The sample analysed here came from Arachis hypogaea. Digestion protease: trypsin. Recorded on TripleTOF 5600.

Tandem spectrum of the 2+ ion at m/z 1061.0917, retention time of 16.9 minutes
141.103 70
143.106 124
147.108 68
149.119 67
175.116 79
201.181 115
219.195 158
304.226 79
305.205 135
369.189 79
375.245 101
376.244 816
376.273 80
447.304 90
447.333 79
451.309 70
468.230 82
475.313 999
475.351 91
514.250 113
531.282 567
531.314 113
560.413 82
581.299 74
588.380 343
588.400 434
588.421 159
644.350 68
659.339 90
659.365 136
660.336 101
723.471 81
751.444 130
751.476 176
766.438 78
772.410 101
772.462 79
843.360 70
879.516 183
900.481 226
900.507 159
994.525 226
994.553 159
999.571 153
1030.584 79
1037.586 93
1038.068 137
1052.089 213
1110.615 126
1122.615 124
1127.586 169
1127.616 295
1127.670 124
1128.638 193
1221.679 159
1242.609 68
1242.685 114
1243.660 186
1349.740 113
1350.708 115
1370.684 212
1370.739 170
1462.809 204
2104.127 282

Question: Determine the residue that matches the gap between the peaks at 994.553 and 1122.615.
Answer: That is a gap of 128.062, so it matches glutamine (Q) (residue mass 128.059).

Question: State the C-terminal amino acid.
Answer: Arginine (R)

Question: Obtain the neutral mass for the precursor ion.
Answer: By the relation M = (m/z − 1.00728) × 2, M is 2120.169 Da.

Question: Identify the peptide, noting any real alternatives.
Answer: [+304.2054]-AVIYQDQVQIQPGTTR
Conf.: 99%
Alternative assignments: -

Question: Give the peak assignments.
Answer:
475.313	b2
376.244	b1
531.282	y5
588.400	b3
1127.616	y10
900.481	y8
1052.089	p-18^2+
1370.684	y12
1462.809	b10
879.516	b5
751.476	b4
994.553	b6
1221.679	b8
999.571	y9
1122.615	b7
514.250	y5-17
1349.740	b9
772.410	y7
659.339	y6
560.413	a3
175.116	y1
1242.609	y11